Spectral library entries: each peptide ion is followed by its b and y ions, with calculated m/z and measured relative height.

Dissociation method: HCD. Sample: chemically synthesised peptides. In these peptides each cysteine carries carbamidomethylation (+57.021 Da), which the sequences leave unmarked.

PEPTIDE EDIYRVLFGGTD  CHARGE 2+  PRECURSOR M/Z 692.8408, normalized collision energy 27
134.045 118 y_1
235.092 603 y_2
245.077 344 b_2
292.114 171 y_3
349.135 212 y_4
358.161 151 b_3
388.701 18 b_6^2
445.243 11 b_7^2
496.204 619 y_5
518.777 21 b_8^2
521.224 8 b_4
547.287 37 b_9^2
570.806 17 y_10^2
575.798 56 b_10^2
609.288 93 y_6
626.322 72 b_11^2
677.325 189 b_5
708.356 47 y_7
776.394 215 b_6
864.457 164 y_8
889.478 999 b_7
1027.521 305 y_9
1036.546 956 b_8
1093.568 324 b_9
1140.605 96 y_10
1150.589 398 b_10
1251.637 46 b_11
1255.632 16 y_11

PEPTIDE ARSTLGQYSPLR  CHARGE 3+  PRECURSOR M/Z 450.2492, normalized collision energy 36
158.092 66 b_3^2
175.119 537 y_1
193.132 225 y_3^2
228.146 85 b_2
236.648 31 y_4^2
265.158 10 b_5^2
288.203 150 y_2
293.669 12 b_6^2
315.178 50 b_3
385.256 912 y_3
416.225 507 b_4
472.288 999 y_4
529.309 438 b_5
586.331 506 b_6
635.351 800 y_5
714.389 529 b_7
763.410 48 y_6
820.431 81 y_7
877.453 40 b_8

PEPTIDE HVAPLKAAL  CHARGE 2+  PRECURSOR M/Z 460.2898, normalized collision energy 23
132.102 91 y_1
203.139 101 y_2
237.135 831 b_2
274.176 57 y_3
306.708 11 y_6^2
308.172 187 b_3
323.705 56 b_6^2
359.224 320 b_7^2
394.742 612 b_8^2
402.271 48 y_4
518.309 162 b_5
612.408 239 y_6
646.404 138 b_6
683.445 999 y_7
717.441 48 b_7
782.513 184 y_8

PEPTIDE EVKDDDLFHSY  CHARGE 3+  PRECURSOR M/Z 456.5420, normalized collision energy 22
182.081 29 y_1
229.118 12 b_2
269.113 37 y_2
277.124 44 y_4^2
333.666 127 y_5^2
351.651 6 b_6^2
391.179 11 y_6^2
406.172 167 y_3
408.193 2 b_7^2
472.240 4 b_4
550.256 7 b_9^2
553.241 999 y_4
570.254 152 y_9^2
587.267 19 b_5
593.772 15 b_10^2
619.788 29 y_10^2
666.325 157 y_5
702.294 156 b_6
781.352 18 y_6
815.378 4 b_7
1011.405 4 y_8

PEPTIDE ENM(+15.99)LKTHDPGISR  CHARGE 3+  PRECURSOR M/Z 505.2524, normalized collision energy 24
175.119 42 y_1
244.093 35 b_2
265.158 430 y_5^2
322.672 38 y_6^2
391.128 33 b_3
432.257 83 y_4
435.711 33 b_7^2
441.725 77 y_8^2
493.224 673 b_8^2
505.773 162 y_9^2
529.309 999 y_5
562.315 75 y_10^2
626.803 176 b_11^2
635.832 126 y_11^2
644.336 142 y_6
692.854 35 y_12^2
985.441 81 b_8

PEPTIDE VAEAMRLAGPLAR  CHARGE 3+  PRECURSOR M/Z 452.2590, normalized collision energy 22
171.113 152 b_2
175.119 4 y_1
228.650 13 y_4^2
246.156 2 y_2
257.161 11 y_5^2
300.155 23 b_3
329.671 7 b_6^2
359.240 2 y_3
371.193 7 b_4
386.213 10 b_7^2
421.731 9 b_8^2
427.272 12 y_8^2
450.242 5 b_9^2
456.293 17 y_4
492.792 61 y_9^2
502.233 1 b_5
513.314 44 y_5
528.311 198 y_10^2
592.832 999 y_11^2
628.351 646 y_12^2
658.334 5 b_6
697.436 4 y_7
771.418 6 b_7
842.455 5 b_8
899.477 4 b_9

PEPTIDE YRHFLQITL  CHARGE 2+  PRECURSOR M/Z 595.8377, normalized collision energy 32
132.102 61 y_1
233.150 306 y_2
302.653 73 b_4^2
320.172 61 b_2
359.195 161 b_5^2
423.224 999 b_6^2
457.231 110 b_3
479.767 179 b_7^2
530.290 71 b_8^2
604.299 190 b_4
717.383 451 b_5
845.442 658 b_6
958.526 169 b_7

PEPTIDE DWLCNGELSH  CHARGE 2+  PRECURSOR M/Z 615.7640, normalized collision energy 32
156.077 590 y_1
243.109 262 y_2
302.114 999 b_2
356.193 169 y_3
408.669 48 y_7^2
415.198 105 b_3
465.211 37 y_8^2
485.235 30 y_4
542.257 149 y_5
575.228 14 b_4
656.300 220 y_6
816.331 477 y_7
929.415 357 y_8